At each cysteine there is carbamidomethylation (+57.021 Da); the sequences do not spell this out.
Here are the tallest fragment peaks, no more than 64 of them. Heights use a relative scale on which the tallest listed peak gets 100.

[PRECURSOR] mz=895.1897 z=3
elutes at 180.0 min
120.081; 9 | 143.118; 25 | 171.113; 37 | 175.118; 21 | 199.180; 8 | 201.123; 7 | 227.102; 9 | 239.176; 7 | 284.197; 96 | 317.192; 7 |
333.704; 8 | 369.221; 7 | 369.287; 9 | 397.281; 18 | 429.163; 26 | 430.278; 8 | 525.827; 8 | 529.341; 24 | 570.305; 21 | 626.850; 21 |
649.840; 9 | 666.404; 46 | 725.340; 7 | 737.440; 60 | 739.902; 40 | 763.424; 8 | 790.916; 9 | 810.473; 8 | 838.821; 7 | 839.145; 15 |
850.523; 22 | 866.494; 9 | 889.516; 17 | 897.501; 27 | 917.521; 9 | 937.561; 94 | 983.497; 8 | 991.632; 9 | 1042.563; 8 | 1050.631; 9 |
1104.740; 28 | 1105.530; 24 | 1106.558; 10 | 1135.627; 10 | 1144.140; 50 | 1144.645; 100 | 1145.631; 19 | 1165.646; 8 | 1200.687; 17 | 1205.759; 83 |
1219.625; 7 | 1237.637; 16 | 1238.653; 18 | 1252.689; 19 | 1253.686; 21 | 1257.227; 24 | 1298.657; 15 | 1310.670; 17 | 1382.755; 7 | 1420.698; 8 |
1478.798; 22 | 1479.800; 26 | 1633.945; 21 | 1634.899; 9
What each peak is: y1 +R at 175.118; y3 +AA at 317.192; y4 +L at 430.278; y5 +V at 529.341; y6 +H at 666.404; y6++ at 333.704; y7 +A at 737.440; y7++ at 369.221; y8 +I at 850.523; y9 +S at 937.561; y10 +I at 1050.631; y10++ at 525.827; y11 +D at 1165.646; y12 +S at 1252.689; y12++ at 626.850; y14 +PE at 1478.798; y14++ at 739.902; y21++ at 1144.140; y22++ +I at 1200.687; y23++ +L at 1257.227; b2 +AV at 171.113; b3 +L at 284.197; b4 +I at 397.281; b9 at 991.632; b11 +LT at 1205.759; b15 at 1633.945; b17++ +IS at 917.521; y21-NH3++ at 1135.627; a2 at 143.118; a4 at 369.287; prec-NH3+++ at 889.516; internal IS at 201.123; internal PE at 227.102; internal PESD at 429.163; y21++ isotope at 1144.645; y12 isotope at 1253.686; y14 isotope at 1479.800
Peptide matches:
1. AVLIPIREVLTPESDISIAHVLAAR 0.99
Elemental formula: C121H207N33O35
Theoretical neutral mass: 2682.5432 Da
Mass error: +1.5 ppm
Explained intensity: 75%
Backbone bonds with an ion: 16 of 24

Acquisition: This one is from Homo sapiens. Recorded for this sample: material: FFPE prostate tissue; extract: whole cell protein extract; method: super-SILAC spike-in, SAX fractionation, Q Exactive. Digestion protease: trypsin. Peptides were fragmented with HCD.